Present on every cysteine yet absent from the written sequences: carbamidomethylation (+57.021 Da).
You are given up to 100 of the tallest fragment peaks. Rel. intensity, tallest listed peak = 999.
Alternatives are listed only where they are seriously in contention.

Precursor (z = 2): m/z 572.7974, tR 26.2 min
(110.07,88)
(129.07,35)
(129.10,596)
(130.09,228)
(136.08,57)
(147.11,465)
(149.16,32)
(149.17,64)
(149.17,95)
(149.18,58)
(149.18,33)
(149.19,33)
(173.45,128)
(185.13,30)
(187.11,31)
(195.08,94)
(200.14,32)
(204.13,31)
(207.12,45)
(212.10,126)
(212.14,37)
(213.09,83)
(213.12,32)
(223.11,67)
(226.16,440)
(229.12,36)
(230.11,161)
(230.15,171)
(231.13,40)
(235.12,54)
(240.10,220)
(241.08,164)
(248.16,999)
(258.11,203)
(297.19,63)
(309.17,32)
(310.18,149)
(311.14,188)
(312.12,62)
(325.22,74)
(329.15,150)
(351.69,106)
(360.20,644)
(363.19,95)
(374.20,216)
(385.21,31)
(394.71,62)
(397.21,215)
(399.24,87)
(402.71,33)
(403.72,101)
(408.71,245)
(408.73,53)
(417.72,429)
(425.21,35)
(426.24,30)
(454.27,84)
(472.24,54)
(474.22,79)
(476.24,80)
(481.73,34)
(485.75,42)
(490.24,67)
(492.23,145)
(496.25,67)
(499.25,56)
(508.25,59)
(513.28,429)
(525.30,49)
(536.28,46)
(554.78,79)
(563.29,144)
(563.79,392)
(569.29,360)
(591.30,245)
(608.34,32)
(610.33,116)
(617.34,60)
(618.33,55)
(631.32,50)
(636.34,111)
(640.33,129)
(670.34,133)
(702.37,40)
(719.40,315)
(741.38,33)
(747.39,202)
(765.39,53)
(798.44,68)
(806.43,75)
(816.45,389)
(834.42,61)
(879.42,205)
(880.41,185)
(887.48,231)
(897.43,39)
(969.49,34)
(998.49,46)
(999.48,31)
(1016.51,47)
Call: QEAPKVEDTK 99%
Modifications: none
Protein: Ion-translocating oxidoreductase complex subunit B (rnfB, D5RF75)
Residues: 340-349
Precursor neutral mass: 1143.580 Da
Stretches of unproven order: Q1-E2
Fragment assignments: 129.10 [y1-H2O], 130.09 [y1-NH3], 147.11 [y1], 226.16 [int PK], 229.12 [int VE], 230.11 [a2], 230.15 [y2-H2O], 231.13 [y2-NH3], 240.10 [b2-H2O], 241.08 [b2-NH3], 248.16 [y2], 258.11 [b2], 297.19 [int APK], 311.14 [b3-H2O], 312.12 [b3-NH3], 325.22 [int PKV], 329.15 [b3], 351.69 [y6-NH3²⁺], 360.20 [y6²⁺], 363.19 [y3], 426.24 [int EAPK], 454.27 [int PKVE], 472.24 [int KVED], 474.22 [y4-H2O], 492.23 [y4], 536.28 [b5-H2O], 563.79 [parent-H2O²⁺], 569.29 [int PKVED], 591.30 [y5], 636.34 [b6-NH3], 670.34 [int PKVEDT], 702.37 [y6-NH3], 719.40 [y6], 798.44 [y7-H2O], 816.45 [y7], 879.42 [b8-H2O], 880.41 [b8-NH3], 887.48 [y8], 897.43 [b8]
Likely interfering peptide: RLENPHSYK, charge 2, m/z 572.30; its peaks: 310.18 [y2], 397.21 [y3], 399.24 [b3], 513.28 [b4], 610.33 [b5], 631.32 [y5], 747.39 [b6], 834.42 [b7]

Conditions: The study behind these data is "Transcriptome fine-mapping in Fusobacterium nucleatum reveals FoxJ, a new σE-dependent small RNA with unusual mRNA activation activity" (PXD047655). Sample species: Fusobacterium nucleatum subsp. nucleatum ATCC 23726. Recorded for this sample: strain: ATCC 23726; material: cells; genome: NZ_CP028109.1. The digest was prepared with trypsin. Note that the data were acquired on Orbitrap Fusion with HCD fragmentation.